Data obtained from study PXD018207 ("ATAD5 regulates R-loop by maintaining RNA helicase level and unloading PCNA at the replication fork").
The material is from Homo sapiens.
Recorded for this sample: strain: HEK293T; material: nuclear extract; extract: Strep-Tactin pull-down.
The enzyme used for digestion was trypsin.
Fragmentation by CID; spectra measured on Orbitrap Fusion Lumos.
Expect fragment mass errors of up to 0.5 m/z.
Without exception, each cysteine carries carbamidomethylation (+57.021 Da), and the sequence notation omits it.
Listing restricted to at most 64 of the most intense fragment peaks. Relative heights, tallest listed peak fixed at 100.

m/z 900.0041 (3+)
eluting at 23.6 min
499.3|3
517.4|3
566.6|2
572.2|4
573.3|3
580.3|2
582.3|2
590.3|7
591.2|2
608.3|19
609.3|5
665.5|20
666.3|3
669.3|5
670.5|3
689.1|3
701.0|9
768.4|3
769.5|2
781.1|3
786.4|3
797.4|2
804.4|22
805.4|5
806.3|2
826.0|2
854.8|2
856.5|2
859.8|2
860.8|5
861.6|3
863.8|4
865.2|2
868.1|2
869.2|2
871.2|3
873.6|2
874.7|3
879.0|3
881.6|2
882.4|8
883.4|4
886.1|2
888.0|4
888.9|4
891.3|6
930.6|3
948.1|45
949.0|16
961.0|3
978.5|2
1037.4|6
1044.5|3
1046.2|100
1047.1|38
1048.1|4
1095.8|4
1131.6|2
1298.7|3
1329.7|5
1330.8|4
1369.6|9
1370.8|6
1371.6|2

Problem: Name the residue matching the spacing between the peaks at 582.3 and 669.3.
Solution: Difference 87.0, in line with serine (S) (residue mass 87.0).

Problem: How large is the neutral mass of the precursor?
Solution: Taking the proton mass 1.00728 off the m/z and then multiplying by 3 gives 2696.990 Da.

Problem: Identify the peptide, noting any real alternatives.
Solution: STCCVPVSSCCAPTSSCQSSCCR (prob. 0.99)

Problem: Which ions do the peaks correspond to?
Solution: 582.3 -> y4, 669.3 -> y5, 797.4 -> y6, 1044.5 -> y8, 1131.6 -> y9, 1329.7 -> y11, 665.5 -> y11²⁺, 701.0 -> y12²⁺, 860.8 -> y14²⁺, 948.1 -> y16²⁺, 1046.2 -> y18²⁺, 608.3 -> b5, 804.4 -> b7, 891.3 -> b8, 978.5 -> b9, 1369.6 -> b12, 590.3 -> b5-H2O, 786.4 -> b7-H2O, 591.2 -> b5-H2O 13C, 609.3 -> b5 13C, 670.5 -> y5 13C, 805.4 -> b7 13C, 1330.8 -> y11 13C, 1370.8 -> b12 13C

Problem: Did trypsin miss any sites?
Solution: There are none.

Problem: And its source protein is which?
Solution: Keratin-associated protein 10-11 (KRTAP10-11, P60412), residues 247 to 269.

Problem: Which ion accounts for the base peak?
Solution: Peak m/z 1046.2 -> y18²⁺: the last 18 residues (PVSSCCAPTSSCQSSCCR), charge 2+.

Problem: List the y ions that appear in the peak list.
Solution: y4, y5, y6, y8, y9, y11, y12, y14, y16 and y18.